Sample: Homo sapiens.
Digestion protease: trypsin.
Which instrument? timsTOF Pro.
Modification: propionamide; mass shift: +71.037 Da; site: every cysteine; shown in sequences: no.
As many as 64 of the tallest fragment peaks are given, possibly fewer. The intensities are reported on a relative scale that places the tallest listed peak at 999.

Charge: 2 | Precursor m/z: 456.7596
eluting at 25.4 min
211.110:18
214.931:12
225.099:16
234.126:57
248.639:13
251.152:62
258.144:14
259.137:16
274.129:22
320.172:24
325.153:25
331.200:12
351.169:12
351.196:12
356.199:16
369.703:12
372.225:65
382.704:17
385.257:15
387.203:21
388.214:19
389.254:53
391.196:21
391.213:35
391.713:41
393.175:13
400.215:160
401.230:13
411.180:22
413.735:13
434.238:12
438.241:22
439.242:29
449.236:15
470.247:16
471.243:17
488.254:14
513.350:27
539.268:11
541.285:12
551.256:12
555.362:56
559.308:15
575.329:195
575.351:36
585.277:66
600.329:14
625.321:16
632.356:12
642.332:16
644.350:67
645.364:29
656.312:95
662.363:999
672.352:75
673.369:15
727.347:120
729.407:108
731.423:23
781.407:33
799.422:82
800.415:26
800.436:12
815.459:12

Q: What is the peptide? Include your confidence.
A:
1. IHSWLTR (probable)
2. LHSWITR (unlikely)

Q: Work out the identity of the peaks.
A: 389.254 y3 | 575.329 y4 | 662.363 y5 | 799.422 y6 | 400.215 y6++ | 251.152 b2 | 369.703 b6++ | 259.137 y2-NH3 | 372.225 y3-NH3 | 644.350 y5-H2O | 781.407 y6-H2O | 391.213 y6-H2O++ | 320.172 b3-H2O | 225.099 int(HS) | 387.203 int(SWL) | 411.180 int(HSW) | 488.254 int(SWLT)

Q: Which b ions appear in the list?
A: b2 and b6.

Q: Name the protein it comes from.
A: Proteasome subunit beta type-4 (PSMB4, P28070), residues 133 to 139 (shared; other genes: 1).

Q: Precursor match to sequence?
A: The calculated m/z comes out at 456.7561, for an error of +7.6 ppm.